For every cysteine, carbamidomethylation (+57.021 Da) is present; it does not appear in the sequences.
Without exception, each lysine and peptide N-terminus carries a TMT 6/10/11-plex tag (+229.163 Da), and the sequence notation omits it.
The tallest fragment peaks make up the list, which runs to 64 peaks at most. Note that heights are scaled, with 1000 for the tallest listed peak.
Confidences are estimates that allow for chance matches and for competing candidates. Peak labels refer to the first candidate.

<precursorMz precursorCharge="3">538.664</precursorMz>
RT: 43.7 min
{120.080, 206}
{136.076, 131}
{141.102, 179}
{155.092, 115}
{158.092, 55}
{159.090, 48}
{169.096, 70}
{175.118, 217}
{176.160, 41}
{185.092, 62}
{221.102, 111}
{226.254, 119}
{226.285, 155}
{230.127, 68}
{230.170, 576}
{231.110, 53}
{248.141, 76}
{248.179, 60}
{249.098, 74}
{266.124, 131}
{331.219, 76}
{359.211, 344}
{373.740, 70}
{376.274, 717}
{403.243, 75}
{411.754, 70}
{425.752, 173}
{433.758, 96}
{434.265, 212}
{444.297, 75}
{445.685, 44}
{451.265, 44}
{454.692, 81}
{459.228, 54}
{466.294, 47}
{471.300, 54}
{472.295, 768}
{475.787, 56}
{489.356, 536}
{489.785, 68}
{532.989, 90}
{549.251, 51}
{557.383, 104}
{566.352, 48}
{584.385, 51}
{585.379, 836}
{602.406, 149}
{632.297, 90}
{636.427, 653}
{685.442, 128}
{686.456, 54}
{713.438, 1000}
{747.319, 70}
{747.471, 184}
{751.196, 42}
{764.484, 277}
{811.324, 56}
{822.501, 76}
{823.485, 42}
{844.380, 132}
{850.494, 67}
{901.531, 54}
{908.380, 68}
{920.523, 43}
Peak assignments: y1 +K at 376.27 | y2 +L at 489.36 | y3 +F at 636.43 | y4 +Q at 764.48 | b1 +E at 359.21 | b2 +L at 472.30 | b3 +L at 585.38 | b4 +Q at 713.44 | b5 +H at 850.49 | b5(2+) at 425.75 | b6(2+) +Q at 489.79 | a1 at 331.22 | a2 at 444.30 | a3 at 557.38 | a4 at 685.44 | a5 at 822.50 | precursor-NH3(3+) at 532.99 | internal-QH at 266.12 | imm. F at 120.08 | tag ion at 230.17
Top candidate: ELLQHQFLK, probability 0.99
PTMs: only the fixed ones | Elemental formula: C70[13C]8H126N16[15N]2O18 | Explained intensity: 65% | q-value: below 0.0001 | Protein: Serine/threonine-protein kinase PAK 1 (PAK1, Q13153) | Organism: Homo sapiens | Residues the ladder does not order: none

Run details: The sample was obtained from Homo sapiens. Sample details: strain: SaOS-2; material: osteosarcoma cells; tmt mix: MST4 overexpression and empty vector control, three replicates each. The protein sample was treated with trypsin for digestion. MS instrument: Orbitrap Fusion | fragmentation: HCD.